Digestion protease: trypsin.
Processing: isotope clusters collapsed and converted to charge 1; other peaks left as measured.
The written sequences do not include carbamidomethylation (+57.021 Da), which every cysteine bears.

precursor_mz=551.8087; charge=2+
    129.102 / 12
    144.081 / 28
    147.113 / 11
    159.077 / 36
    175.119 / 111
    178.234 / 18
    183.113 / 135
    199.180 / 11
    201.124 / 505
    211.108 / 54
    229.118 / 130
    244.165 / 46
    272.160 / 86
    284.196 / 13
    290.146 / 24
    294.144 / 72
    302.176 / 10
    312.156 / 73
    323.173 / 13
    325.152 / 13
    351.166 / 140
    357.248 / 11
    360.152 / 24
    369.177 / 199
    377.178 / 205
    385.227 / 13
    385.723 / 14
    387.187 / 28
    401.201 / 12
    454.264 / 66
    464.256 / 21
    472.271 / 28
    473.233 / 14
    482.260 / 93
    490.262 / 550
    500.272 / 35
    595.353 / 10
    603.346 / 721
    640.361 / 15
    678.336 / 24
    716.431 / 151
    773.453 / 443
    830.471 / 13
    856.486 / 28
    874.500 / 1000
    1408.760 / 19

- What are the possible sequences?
  EVTGLILSDR
P(correct): 99%

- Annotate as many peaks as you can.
  159.08  int. TG
175.12  y(1)+
201.12  a(2)+
211.11  b(2)-H2O+
229.12  b(2)+
272.16  int. TGL
284.20  int. GLI
290.15  y(2)+
302.18  y(5)++
312.16  b(3)-H2O+
360.15  y(3)-NH3+
369.18  b(4)-H2O+
377.18  y(3)+
387.19  b(4)+
473.23  y(4)-NH3+
482.26  b(5)-H2O+
490.26  y(4)+
500.27  b(5)+
603.35  y(5)+
716.43  y(6)+
773.45  y(7)+
856.49  y(8)-H2O+
874.50  y(8)+

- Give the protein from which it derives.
  SFRICE_023975 (SFRICE_023975, A0A2H1X2Z1, Spodoptera frugiperda), residues 360 to 369; it is shared, with other genes numbering 3.

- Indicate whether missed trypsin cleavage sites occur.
  Zero missed sites.

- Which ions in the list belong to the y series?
  y1, y2, y3, y4, y5, y6, y7 and y8.

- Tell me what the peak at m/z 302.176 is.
  m/z 302.176 is y(5)++: the last 5 residues (ILSDR), charge 2+.